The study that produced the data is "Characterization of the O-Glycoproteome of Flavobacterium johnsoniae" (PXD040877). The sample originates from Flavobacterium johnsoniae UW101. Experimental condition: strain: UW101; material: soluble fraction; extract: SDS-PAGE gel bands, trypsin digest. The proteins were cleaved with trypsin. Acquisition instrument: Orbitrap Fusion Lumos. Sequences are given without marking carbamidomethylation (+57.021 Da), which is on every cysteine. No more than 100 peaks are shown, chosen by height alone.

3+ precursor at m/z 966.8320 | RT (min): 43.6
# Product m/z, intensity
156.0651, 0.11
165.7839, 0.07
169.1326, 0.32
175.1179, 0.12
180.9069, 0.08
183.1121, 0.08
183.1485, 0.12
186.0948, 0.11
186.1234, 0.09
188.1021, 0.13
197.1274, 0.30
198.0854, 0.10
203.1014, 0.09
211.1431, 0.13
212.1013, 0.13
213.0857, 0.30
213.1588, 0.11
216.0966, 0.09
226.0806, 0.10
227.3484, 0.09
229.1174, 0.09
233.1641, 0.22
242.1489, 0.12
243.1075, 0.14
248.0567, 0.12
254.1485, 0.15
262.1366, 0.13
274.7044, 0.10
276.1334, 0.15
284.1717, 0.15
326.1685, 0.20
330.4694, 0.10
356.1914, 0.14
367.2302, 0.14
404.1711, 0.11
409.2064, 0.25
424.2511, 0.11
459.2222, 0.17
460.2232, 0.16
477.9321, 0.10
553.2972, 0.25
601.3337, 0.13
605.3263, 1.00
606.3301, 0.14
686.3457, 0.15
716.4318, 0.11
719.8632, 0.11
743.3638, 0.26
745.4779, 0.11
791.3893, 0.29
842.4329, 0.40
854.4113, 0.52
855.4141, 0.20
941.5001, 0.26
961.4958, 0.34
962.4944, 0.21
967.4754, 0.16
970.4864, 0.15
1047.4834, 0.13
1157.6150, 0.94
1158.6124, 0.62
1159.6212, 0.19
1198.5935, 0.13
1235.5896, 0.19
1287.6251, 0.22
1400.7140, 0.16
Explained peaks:
* 262.1366 = y2 +DK
* 409.2064 = y3 +F
* 605.3263 = y5 +PV
* 791.3893 = y7 +GE
* 961.4958 = y9 +GL
* 1157.6150 = y11 +PV
* 686.3457 = b7
* 743.3638 = b8 +G
* 842.4329 = b9 +V
* 941.5001 = b10 +V
* 1287.6251 = b13 +SCV
* 1400.7140 = b14 +I
* 169.1326 = int. VP-CO
* 197.1274 = int. VP
* 213.1588 = int. VI
* 242.1489 = int. IQ
* 243.1075 = int. QN
* 254.1485 = int. PVG
* 326.1685 = int. EPV
* 356.1914 = int. IQN
* 367.2302 = int. PVGL
* 424.2511 = int. PVGLG
* 459.2222 = int. PVFD
* 460.2232 = int. SCVI
* 553.2972 = int. PVGLGE
* 606.3301 = y5 iso1
* 962.4944 = y9 iso1
* 1158.6124 = y11 iso1
* 1159.6212 = y11 iso2
Possible identities:
  KQGDTVGGVVSCVIQNVPVGLGEPVFDK, fairly high, 90%
Molecular formula: C127H208N34O41S | Mass error: -7.4 ppm | Explained intensity: 61% | Cleavages seen: 12 of 27 | Protein match: Chorismate synthase (aroC, A5FB38) | Location: 199-226 | Species: Flavobacterium johnsoniae | Observed mass: 2897.474 Da | Order not fixed by the main ion series: K1-G7, S11-V13, Q15-V17, P18-V19, G20-L21, G22-E23, P24-V25, D27-K28